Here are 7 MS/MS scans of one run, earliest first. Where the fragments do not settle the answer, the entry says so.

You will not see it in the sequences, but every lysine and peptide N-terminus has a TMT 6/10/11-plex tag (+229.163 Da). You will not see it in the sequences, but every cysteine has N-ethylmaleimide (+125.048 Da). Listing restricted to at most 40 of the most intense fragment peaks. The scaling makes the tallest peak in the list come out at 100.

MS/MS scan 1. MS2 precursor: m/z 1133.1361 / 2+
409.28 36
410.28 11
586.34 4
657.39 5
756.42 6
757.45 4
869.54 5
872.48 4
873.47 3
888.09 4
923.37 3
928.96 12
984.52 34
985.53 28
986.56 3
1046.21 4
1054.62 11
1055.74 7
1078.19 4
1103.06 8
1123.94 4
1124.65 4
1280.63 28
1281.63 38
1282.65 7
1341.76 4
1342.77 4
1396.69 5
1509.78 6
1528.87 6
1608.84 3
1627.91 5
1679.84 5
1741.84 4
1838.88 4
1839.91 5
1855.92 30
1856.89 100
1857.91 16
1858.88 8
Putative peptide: VQEAVLDKWVN(deam)DPHR - 85%
Monoisotopic mass: 2264.2319 Da; Source protein: Golgi phosphoprotein 3 (Golph3, Q9CRA5); Position in protein: 217-231
Explained peaks:
y3 409.28
y3 isotope 410.28
b3 586.34
b4 657.39
b5 756.42
b6 869.54
b12++ 928.96
b7 984.52
b14++ 1046.21
y8 1281.63
y8 isotope 1282.65
b8 1341.76
y9 1396.69
y12 1679.84
b11 1741.84
b12-H2O 1838.88
b12-NH3 1839.91
b12 1856.89
b12 isotope 1857.91

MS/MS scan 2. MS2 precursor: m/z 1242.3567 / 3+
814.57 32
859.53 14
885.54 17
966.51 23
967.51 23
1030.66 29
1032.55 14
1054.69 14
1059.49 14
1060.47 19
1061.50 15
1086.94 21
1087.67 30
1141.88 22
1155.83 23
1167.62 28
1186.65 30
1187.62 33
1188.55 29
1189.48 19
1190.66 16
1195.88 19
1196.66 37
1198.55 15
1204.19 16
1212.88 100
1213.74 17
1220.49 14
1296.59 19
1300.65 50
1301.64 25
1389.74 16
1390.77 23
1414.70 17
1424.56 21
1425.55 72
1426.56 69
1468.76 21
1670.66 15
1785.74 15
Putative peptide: SKDKEDLVCSAALHNPQESPATLTK picked at isotope +1 - 90%
Monoisotopic mass: 3723.0325 Da; Source protein: Reticulon-4 (Rtn4, Q99P72); Position in protein: 311-335
Explained peaks:
y6 859.53
b12++ 1030.66
b13++ 1086.94
b14++ 1155.83
y19++ 1167.62
y9-NH3 1186.65
b15++ 1212.88
y10 1300.65
y10 isotope 1301.64
b18++ 1389.74
b6 1390.77
y11 1414.70
y22++ 1468.76

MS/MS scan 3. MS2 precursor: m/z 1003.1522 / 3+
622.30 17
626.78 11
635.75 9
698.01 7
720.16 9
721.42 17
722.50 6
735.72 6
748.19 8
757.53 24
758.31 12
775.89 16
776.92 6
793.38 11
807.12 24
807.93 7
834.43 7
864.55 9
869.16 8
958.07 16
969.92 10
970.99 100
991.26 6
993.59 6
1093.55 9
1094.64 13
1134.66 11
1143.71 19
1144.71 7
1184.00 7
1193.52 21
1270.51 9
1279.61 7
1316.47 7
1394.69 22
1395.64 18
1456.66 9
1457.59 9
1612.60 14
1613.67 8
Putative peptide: HTQESCETWGVN(deam)GETGTLVDMK picked at isotope +1 - 90%
Monoisotopic mass: 3005.4152 Da; Source protein: T-complex protein 1 subunit gamma (Cct3, P80318); Position in protein: 470-491
Explained peaks:
y3 622.30
b8++ 635.75
y11++ 698.01
y4 721.42
y4 isotope 722.50
b10++ 757.53
y13++ 775.89
b11++ 807.12
y5 834.43
b12++ 864.55
y14++ 869.16
y8 1093.55
b18-H2O++ 1134.66
b18++ 1143.71
b19-H2O++ 1184.00
b19++ 1193.52
b8 1270.51
y10 1279.61
b21++ 1316.47
y11 1394.69
y11 isotope 1395.64
b9 1456.66
b9 isotope 1457.59
b11 1612.60
b11 isotope 1613.67

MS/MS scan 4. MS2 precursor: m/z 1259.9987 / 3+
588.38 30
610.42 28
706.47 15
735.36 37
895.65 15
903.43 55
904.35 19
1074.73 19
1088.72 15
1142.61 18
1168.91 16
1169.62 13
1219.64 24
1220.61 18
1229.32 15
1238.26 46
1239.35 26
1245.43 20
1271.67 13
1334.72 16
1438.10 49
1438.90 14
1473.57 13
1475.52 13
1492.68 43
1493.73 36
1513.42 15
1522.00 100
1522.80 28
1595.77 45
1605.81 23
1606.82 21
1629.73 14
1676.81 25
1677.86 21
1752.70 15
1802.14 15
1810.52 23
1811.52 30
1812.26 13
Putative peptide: TQEFPAPAAETGAETSVALALGTDTQKTEEVR picked at isotope +1 - 90%
Monoisotopic mass: 3775.9522 Da; Source protein: TBC1 domain family member 10B (Tbc1d10b, Q8BHL3); Position in protein: 96-127
Explained peaks:
b3 588.38
y8++ 610.42
b4 735.36
y14++ 895.65
b6 903.43
b6 isotope 904.35
y18++ 1074.73
b9 1142.61
y8 1219.64
y8 isotope 1220.61
b10 1271.67
y9 1334.72
y26++ 1438.10
y27++ 1473.57
y11 1492.68
y11 isotope 1493.73
y28++ 1522.00
y29++ 1595.77
y12 1605.81
y12 isotope 1606.82
b14 1629.73
y13 1676.81
y13 isotope 1677.86
b30++ 1752.70
b31++ 1802.14

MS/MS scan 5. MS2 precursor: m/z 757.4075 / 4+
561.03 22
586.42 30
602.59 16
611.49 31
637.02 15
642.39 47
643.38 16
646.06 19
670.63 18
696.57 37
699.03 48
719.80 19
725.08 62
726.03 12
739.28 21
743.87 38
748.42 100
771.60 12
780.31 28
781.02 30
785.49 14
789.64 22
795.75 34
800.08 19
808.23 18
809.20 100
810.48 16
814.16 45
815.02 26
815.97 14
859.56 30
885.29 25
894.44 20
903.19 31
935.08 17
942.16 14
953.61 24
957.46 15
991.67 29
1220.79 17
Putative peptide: AGGAGVPAFYTSTGYGTLVQ(-nh3)EGGSPIK - 30%
Explained peaks:
y3 586.42
b6 642.39
b6 isotope 643.38
b13-H2O++ 696.57
b14-H2O++ 725.08
b7 739.28
y13++ 781.02
y14++ 809.20
b8 810.48
b17++ or y16-H2O++ 894.44
y16++ 903.19
b18-H2O++ 942.16
b9 957.46
b19-H2O++ 991.67

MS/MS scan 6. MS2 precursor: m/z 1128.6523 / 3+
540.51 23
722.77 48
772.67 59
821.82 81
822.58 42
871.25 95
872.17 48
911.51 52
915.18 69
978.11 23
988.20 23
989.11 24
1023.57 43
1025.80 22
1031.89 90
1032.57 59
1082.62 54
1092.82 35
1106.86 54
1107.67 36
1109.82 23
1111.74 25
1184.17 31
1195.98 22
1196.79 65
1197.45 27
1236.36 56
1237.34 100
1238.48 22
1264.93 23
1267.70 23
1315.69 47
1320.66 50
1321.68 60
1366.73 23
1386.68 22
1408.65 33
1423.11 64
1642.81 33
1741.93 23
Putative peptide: EKISALQ(deam)SAGVVVSM(ox)SPAQLGTTIYK picked at isotope +1 - 50%; else EKISALQSAGVVVSM(ox)SPAQ(deam)LGTTIYK picked at isotope +1 - 5%; else EKISALQSAGVVVSM(ox)SPAQLGTTIYK picked at isotope +2 - 5%
Explained peaks under the best match:
b10++ 722.77
b11++ 772.67
y13++ or b12++ 821.82
y14++ or b13++ 871.25
y6 911.51
b14++ 915.18
b15++ 988.20
y18-NH3++ 1025.80
b16++ 1031.89
b6-H2O 1082.62
b21++ 1264.93
b22++ 1315.69
y10 1320.66
b23++ 1366.73
b24++ 1423.11
b12 1642.81
b13 1741.93

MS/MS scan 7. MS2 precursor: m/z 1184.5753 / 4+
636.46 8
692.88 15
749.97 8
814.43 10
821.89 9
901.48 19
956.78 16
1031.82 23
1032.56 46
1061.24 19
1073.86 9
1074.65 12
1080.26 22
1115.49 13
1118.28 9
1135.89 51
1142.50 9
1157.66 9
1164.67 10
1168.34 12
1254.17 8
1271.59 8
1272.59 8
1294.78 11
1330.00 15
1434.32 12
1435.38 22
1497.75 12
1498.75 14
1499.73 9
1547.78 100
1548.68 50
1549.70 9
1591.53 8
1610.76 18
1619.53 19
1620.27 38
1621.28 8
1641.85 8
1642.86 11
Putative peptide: IQVDESPSADLLGSPEPLATQQPQEEEEHCASSM(ox)PWAK picked at isotope +1 - 40%; else IQVDESPSADLLGSPEPLATQQPQ(deam)EEEEHCASSM(ox)PWAK - 5%; else IQVDESPSADLLGSPEPLATQQ(deam)PQEEEEHCASSM(ox)PWAK - 5%
Explained peaks under the best match:
b10++ 636.46
b11++ 692.88
b5 814.43
b6 901.48
y22+++ 956.78
y24+++ 1031.82
b10 1271.59
y32-H2O+++ 1272.59
y22++ 1434.32
b12 1497.75
y23++ 1498.75
y26++ 1619.53
b14 1641.85

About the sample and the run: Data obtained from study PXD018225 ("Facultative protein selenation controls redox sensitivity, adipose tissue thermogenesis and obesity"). Species of origin: Mus musculus. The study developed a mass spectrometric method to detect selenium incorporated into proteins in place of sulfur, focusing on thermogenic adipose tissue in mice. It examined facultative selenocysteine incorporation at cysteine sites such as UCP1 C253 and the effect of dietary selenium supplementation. Protein cleavage by trypsin. The instrument was LTQ Orbitrap Velos, and the fragmentation method was CID. The fragment scans are low resolution (about ±0.5 m/z).